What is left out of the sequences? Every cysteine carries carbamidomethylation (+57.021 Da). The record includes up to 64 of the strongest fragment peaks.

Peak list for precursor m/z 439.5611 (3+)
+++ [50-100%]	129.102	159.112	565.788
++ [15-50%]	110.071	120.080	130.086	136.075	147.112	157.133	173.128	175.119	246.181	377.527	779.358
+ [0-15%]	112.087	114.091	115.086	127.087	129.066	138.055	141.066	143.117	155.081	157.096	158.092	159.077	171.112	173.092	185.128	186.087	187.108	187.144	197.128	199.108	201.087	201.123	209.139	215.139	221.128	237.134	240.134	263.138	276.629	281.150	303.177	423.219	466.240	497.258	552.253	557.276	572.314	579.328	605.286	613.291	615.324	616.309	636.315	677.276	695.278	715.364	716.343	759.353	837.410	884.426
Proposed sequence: SVHREEIYQR
ID confidence: very high
Mods: none
Error: -1.4 ppm
Explained intensity: 40%
Bonds covered: 8 of 9
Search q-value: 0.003
Peptide ends: one end was not made by the enzyme
Order taken from the database: none
Matched peaks: 159.112 a2; 565.788 y8++; 136.075 immonium Y; 110.071 immonium H; 175.119 y1; 377.527 y8+++; 466.240 y3; 497.258 y7++; 557.276 y8-NH3++; 187.108 b2; 837.410 y6; 158.092 y1-NH3; 552.253 internal-HREE; 112.087 immonium R-NH3; 579.328 y4; 303.177 y2; 615.324 y9++

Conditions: Conditions of this sample: organism: human gut metagenome; material: feces (ex vivo cultured gut microbiota). Proteins were proteolysed with trypsin. Mass spectrometer Orbitrap Exploris 480, fragmentation HCD.